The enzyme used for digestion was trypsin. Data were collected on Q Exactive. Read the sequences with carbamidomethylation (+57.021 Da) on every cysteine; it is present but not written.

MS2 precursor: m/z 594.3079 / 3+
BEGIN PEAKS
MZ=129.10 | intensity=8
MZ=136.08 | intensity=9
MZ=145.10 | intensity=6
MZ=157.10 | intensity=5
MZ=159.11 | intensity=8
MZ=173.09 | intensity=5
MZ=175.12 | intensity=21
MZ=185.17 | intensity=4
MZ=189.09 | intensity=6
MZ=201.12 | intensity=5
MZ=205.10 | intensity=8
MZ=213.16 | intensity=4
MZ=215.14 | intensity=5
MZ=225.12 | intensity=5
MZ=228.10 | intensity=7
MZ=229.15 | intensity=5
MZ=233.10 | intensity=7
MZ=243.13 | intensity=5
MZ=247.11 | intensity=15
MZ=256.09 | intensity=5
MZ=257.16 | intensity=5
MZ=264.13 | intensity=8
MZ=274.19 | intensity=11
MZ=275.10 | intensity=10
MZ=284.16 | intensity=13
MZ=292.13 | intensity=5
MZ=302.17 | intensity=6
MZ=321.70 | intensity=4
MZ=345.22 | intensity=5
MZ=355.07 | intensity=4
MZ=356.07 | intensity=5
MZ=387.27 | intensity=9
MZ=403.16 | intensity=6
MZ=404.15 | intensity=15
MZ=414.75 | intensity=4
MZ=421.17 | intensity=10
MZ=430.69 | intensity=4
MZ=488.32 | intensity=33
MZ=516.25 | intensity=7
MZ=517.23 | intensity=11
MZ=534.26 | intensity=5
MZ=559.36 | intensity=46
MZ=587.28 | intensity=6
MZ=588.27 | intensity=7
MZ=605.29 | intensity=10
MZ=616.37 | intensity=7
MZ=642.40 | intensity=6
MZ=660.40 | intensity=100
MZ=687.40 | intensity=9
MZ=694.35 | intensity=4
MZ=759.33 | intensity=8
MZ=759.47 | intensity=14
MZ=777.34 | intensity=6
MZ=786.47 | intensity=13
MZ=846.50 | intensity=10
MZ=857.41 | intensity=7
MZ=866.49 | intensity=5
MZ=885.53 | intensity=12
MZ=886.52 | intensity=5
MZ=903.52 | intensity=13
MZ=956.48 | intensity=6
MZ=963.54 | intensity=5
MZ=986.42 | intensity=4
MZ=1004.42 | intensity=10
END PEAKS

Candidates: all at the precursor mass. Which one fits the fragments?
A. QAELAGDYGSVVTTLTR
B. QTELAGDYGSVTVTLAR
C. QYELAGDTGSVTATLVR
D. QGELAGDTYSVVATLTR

The answer is C, QYELAGDTGSVTATLVR. Totals of matched b and y ions: 1 for A, 6 for B, 14 for C and 4 for D.

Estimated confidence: very strong, 99%
Ion assignments: [(136.08, "imm. Y"), (145.10, "int. TA-CO"), (173.09, "int. TA"), (175.12, "y1+"), (185.17, "int. LV-CO"), (201.12, "int. VT"), (213.16, "int. LV"), (215.14, "int. TL"), (225.12, "int. EL-H2O"), (243.13, "int. EL"), (257.16, "y2-NH3+"), (264.13, "a2+"), (274.19, "y2+"), (275.10, "b2-NH3+"), (292.13, "b2+"), (321.70, "y6-H2O++"), (387.27, "y3+"), (403.16, "b3-H2O+"), (404.15, "b3-NH3+"), (414.75, "y8-H2O++"), (421.17, "b3+"), (488.32, "y4+"), (516.25, "b4-H2O+"), (517.23, "b4-NH3+"), (534.26, "b4+"), (559.36, "y5+"), (587.28, "b5-H2O+"), (588.27, "b5-NH3+"), (605.29, "b5+"), (642.40, "y6-H2O+"), (660.40, "y6+"), (759.33, "b7-H2O+"), (759.47, "y7+"), (777.34, "b7+"), (846.50, "y8+"), (903.52, "y9+"), (1004.42, "b10-H2O+")]
Another precursor seems to contribute: STIVVAGIGIEK (2+), giving b2+ 189.09, b3+ 302.17, y6+ 616.37, y7+ 687.40, y8+ 786.47